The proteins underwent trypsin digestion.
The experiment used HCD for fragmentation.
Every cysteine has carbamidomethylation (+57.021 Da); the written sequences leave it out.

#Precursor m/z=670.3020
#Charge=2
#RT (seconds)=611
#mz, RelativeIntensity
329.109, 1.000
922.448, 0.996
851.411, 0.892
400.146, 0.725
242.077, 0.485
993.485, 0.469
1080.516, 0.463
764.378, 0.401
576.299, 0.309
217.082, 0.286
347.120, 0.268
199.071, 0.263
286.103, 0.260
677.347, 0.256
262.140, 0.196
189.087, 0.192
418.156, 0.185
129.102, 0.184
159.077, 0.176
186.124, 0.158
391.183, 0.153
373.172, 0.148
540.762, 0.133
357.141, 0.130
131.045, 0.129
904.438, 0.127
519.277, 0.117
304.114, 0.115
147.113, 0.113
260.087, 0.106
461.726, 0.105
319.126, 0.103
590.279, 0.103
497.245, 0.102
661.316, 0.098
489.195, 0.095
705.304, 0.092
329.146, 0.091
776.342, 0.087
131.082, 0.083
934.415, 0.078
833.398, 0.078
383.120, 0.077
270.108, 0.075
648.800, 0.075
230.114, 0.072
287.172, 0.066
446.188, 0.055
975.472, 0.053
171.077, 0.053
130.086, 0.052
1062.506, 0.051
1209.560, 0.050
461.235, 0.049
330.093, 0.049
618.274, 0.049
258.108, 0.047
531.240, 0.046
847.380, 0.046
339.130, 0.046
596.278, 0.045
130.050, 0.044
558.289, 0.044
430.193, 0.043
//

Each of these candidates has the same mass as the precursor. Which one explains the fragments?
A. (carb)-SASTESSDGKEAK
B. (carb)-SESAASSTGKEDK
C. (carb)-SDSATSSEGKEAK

Candidate B, (carb)-SESAASSTGKEDK. Matched b and y ion counts: 3 for A, 20 for B and 3 for C.

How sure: 0.99
Ion assignments: 129.102 (y1-H2O) | 130.086 (y1-NH3) | 131.045 (b1) | 131.082 (int SA-CO) | 147.113 (y1) | 159.077 (int SA) | 171.077 (int ST-H2O) | 186.124 (int GK) | 189.087 (int ST) | 199.071 (int ES-H2O) | 217.082 (int ES) | 230.114 (int SAA) | 242.077 (b2-H2O) | 260.087 (b2) | 262.140 (y2) | 287.172 (int TGK) | 319.126 (a3) | 329.109 (b3-H2O) | 347.120 (b3) | 373.172 (y3-H2O) | 391.183 (y3) | 400.146 (b4-H2O) | 418.156 (b4) | 430.193 (int GKED) | 461.726 (y9++) | 489.195 (b5) | 497.245 (y10++) | 519.277 (y4) | 540.762 (y11++) | 558.289 (y5-H2O) | 576.299 (y5) | 596.278 (y12-H2O++) | 677.347 (y6) | 764.378 (y7) | 833.398 (y8-H2O) | 851.411 (y8) | 904.438 (y9-H2O) | 922.448 (y9) | 975.472 (y10-H2O) | 993.485 (y10) | 1062.506 (y11-H2O) | 1080.516 (y11) | 1209.560 (y12)